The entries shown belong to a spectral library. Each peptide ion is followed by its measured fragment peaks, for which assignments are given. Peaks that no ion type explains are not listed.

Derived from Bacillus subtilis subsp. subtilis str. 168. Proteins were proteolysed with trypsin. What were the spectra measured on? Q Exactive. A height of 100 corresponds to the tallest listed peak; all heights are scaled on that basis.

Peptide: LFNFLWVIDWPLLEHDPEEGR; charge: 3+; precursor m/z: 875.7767
120.081 34 imm F
159.092 29 imm W
211.144 6 int(PL)
232.140 10 y2
233.165 33 a2
234.124 16 int(FN-CO)
258.160 14 int(WV-CO)
261.160 29 b2
262.119 30 int(FN)
286.155 17 int(WV)
300.171 14 int(LW)
328.187 6 int(VID)
361.183 5 y3
375.203 54 b3
399.238 10 int(LWV)
409.187 11 int(FNF)
415.199 5 int(IDW)
447.240 5 int(FLW)
494.277 11 a4
505.247 5 b4-NH3
514.267 10 int(WVID)
522.271 11 b4
587.279 82 y5
702.305 8 y6
739.361 10 y12(2+)
839.366 17 y7
853.415 9 y14(2+)
902.947 5 y15(2+)
968.404 17 y8
1081.492 14 y9
1194.577 8 y10
1291.629 100 y11
1477.707 8 y12
1592.726 18 y13
1705.826 4 y14
1990.963 13 y16
Posterior probability: 0.99